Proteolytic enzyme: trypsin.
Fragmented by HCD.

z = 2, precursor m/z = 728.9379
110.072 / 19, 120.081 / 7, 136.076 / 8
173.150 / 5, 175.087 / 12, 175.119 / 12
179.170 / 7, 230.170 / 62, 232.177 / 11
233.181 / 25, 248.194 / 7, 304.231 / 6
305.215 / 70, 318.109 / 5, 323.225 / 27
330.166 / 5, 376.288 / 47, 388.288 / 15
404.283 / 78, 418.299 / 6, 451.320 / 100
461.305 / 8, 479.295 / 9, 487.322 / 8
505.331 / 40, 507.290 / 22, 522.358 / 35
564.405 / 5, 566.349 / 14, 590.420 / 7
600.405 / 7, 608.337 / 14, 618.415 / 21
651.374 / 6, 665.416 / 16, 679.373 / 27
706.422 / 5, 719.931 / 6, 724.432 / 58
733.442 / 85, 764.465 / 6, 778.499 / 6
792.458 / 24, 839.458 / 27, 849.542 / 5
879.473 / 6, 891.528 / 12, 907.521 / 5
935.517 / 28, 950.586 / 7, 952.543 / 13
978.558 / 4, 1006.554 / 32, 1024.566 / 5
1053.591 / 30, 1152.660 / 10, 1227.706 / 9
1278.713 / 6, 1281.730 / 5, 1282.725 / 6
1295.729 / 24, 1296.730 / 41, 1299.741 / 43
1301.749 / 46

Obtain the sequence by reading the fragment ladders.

Converting the precursor at m/z 728.9379 (2+) to neutral mass gives 1455.861 Da.

y ions, from the C-terminus, starting at water plus a proton (19.018):
y1 451.320: +432.302 = K(+304.21)
y2 566.349: +115.029 = D
y3 665.416: +99.067 = V
y4 778.499: +113.083 = L/I
y5 849.542: +71.043 = A
y6 950.586: +101.044 = T
From the final y ion to the full peptide (MH+): 506.28 = a gap that could be A + M, or D + S, or T + T, after taking off the terminal +304.21

b ladder, starting at 1.007 for a proton, read from the N-terminus:
b ion 507.290: +506.283 = a gap that could be A + M, or D + S, or T + T, after taking off the terminal +304.21
b ion 608.337: +101.047 = T
b ion 679.373: +71.036 = A
b ion 792.458: +113.085 = L/I
b ion 891.528: +99.070 = V
b ion 1006.554: +115.026 = D
Subtracting water and the last b ion from MH+: 432.30 = K(+304.21)

Combined: <gap 506.283>TALVDK[TMTpro]. These steps give only the mass of each gap. L is written for L/I.

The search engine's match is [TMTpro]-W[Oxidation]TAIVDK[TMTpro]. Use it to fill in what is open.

Gap 506.283 -> [TMTpro]-W[Oxidation] (506.281)
Peptide mass: 1455.858 Da (calculated).

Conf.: fairly confident
Matched peaks: y1+ (451.32); intact tag (305.22); b6+ (1006.55); b3+ (679.37); b4+ (792.46); b1+ (507.29); y3+ (665.42); b2+ (608.34); y2+ (566.35); b5+ (891.53); a1+ (479.30); y6+ (950.59); y4+ (778.50); parent-H2O++ (719.93); a4+ (764.47); a3+ (651.37); y5+ (849.54); a6+ (978.56)